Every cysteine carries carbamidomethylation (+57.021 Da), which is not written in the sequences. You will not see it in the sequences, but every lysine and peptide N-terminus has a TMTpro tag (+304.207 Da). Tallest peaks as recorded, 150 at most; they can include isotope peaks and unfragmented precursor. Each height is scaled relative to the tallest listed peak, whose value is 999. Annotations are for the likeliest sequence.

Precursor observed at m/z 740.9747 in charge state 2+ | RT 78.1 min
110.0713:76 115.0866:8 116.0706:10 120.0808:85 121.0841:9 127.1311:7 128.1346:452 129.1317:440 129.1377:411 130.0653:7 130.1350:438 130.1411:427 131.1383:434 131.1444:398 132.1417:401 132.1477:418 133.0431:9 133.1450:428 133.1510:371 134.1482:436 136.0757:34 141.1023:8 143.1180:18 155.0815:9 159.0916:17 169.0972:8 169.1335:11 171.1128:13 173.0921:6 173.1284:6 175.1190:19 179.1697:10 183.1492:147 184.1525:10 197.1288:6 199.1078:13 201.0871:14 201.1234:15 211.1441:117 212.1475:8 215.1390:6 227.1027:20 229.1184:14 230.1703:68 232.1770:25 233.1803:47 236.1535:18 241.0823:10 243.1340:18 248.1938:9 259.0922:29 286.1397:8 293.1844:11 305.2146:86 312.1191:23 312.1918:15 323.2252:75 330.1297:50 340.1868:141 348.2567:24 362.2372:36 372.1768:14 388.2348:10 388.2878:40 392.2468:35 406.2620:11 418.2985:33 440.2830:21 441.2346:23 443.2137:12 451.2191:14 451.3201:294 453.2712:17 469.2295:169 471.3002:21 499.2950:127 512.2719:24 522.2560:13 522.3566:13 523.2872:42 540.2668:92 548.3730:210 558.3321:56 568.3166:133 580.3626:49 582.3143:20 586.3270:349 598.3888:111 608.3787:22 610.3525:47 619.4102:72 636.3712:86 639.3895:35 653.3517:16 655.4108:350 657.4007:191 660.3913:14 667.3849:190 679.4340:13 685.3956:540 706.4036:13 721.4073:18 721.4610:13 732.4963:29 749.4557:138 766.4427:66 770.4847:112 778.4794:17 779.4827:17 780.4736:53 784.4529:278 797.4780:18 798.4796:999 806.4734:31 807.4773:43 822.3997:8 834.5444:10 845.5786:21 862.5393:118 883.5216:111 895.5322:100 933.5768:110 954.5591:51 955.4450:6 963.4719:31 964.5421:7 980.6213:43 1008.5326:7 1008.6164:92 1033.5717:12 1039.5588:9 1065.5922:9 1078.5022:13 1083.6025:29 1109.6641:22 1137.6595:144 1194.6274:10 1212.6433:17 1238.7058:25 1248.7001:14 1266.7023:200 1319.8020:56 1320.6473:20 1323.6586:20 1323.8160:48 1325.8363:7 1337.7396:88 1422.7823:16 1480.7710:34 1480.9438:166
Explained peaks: [(127.13, "reporter"), (128.13, "reporter"), (129.13, "reporter"), (129.14, "reporter"), (130.14, "reporter"), (130.14, "reporter"), (131.14, "reporter"), (131.14, "reporter"), (132.14, "reporter"), (132.15, "reporter"), (133.15, "reporter"), (133.15, "reporter"), (134.15, "reporter"), (305.21, "intact tag"), (392.25, "b1"), (451.32, "y1"), (523.29, "b2"), (548.37, "y2"), (608.38, "a3"), (619.41, "y3"), (636.37, "b3"), (721.46, "a4"), (732.50, "y4"), (749.46, "b4"), (834.54, "a5"), (845.58, "y5"), (862.54, "b5"), (933.58, "b6"), (1480.94, "precursor")]
Plausible peptides:
  SMLLLAPK, high, 90%
Modifications: only the fixed ones
Chemical formula: C56[13C]14H123N11[15N]4O16S
Share of listed intensity explained: 48%
Bonds covered: 7 of 7
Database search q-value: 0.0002
Taxon: Rattus norvegicus
Residues the ladder does not order: none
Another precursor seems to contribute: GHSVLPLEEAVEGFK [z=3] - b2 499.30, b3 586.33, y2 598.39, y3 655.41, b4 685.40, y4 784.45, b5 798.48, y5 883.52, b6 895.53, y6 954.56, b7 1008.62, y7 1083.60, b8 1137.66, y8 1212.64, b9 1266.70, b10 1337.74, y10 1422.78

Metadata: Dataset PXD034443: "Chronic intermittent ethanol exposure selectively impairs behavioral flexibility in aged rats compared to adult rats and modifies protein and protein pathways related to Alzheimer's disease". The specimen is from Rattus norvegicus. Young adult (8 weeks) and aged (70 weeks) rats received ethanol or water by gavage every other day ten times, then were tested for spatial memory and behavioral flexibility. Hippocampal proteomes and phosphoproteomes were compared between ethanol- and water-treated rats within each age group using TMTpro multiplexing, with one plex per age group fractionated into many runs. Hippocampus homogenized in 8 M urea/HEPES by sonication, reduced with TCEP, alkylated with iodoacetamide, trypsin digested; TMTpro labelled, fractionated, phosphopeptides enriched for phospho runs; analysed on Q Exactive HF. Conditions of this sample: material: hippocampus; time: aged (70 weeks old at start); tmt mix: ethanol gavage and water gavage rats; fraction: 1. Proteolysis: trypsin. Spectra from Q Exactive HF.